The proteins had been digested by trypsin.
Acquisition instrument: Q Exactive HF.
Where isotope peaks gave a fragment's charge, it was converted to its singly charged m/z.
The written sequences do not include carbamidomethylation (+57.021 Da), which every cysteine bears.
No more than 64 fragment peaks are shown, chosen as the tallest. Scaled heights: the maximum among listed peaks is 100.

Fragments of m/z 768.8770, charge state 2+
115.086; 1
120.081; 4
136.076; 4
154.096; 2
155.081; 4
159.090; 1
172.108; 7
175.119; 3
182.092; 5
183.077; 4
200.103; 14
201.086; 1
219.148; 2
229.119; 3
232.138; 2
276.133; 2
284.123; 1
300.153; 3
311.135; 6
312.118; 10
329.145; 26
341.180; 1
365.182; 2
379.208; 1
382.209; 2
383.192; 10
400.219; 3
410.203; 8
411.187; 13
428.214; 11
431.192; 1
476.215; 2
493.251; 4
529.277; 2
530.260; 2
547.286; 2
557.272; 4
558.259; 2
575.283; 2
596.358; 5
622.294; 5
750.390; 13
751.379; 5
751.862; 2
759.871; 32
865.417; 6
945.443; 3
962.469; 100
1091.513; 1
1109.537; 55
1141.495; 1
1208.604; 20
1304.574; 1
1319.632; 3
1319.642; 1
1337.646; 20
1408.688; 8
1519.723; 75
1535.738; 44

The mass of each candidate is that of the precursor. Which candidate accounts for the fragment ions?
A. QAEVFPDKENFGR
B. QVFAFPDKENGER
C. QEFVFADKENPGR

Choice A, QAEVFPDKENFGR. b and y ions that find a matching peak: 16 for A, 3 for B and 3 for C.

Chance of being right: 0.99
Labelled peaks: Imm-F at 120.081, a2+ at 172.108, y1+ at 175.119, b2-H2O+ at 182.092, b2-NH3+ at 183.077, b2+ at 200.103, internal AE at 201.086, internal EV at 229.119, y2+ at 232.138, internal AEV at 300.153, b3-H2O+ at 311.135, b3-NH3+ at 312.118, b3+ at 329.145, internal PDK at 341.180, y3+ at 379.208, a4+ at 400.219, b4-H2O+ at 410.203, b4-NH3+ at 411.187, b4+ at 428.214, y4+ at 493.251, a5+ at 547.286, b5-H2O+ at 557.272, b5-NH3+ at 558.259, b5+ at 575.283, y5+ at 622.294, y6+ at 750.390, precursor-H2O++ at 759.871, y7+ at 865.417, y8-NH3+ at 945.443, y8+ at 962.469, y9+ at 1109.537, y10+ at 1208.604, y11-H2O+ at 1319.642, y11+ at 1337.646, y12+ at 1408.688